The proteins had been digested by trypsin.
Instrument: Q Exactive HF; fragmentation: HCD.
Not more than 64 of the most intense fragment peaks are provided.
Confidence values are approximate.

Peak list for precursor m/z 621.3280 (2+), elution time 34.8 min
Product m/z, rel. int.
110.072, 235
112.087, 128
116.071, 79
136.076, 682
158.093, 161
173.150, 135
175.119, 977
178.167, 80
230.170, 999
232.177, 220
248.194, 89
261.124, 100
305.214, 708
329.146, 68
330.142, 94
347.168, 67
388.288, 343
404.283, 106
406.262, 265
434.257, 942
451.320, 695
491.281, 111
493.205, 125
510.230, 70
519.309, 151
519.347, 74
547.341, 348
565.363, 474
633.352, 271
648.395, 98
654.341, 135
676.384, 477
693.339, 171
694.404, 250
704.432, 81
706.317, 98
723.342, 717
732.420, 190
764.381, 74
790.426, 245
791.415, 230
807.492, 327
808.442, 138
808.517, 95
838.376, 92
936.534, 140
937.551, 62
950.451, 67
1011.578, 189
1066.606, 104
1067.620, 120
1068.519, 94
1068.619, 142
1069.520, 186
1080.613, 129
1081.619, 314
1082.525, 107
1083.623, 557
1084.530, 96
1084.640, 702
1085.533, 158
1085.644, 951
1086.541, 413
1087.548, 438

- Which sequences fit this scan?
  [TMTpro]-VDNVYGDR, probability 99%

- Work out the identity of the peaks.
  y1 at 175.12, y3 at 347.17, y4 at 510.23, y6 at 723.34, y7 at 838.38, b1 at 404.28, b2 at 519.31, b3 at 633.35, b4 at 732.42, y1-NH3 at 158.09, y3-NH3 at 330.14, y4-NH3 at 493.21, y6-NH3 at 706.32, int(DNV) at 329.15, imm(R-NH3) at 112.09, imm(Y) at 136.08, intact tag at 305.21

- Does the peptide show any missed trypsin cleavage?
  None.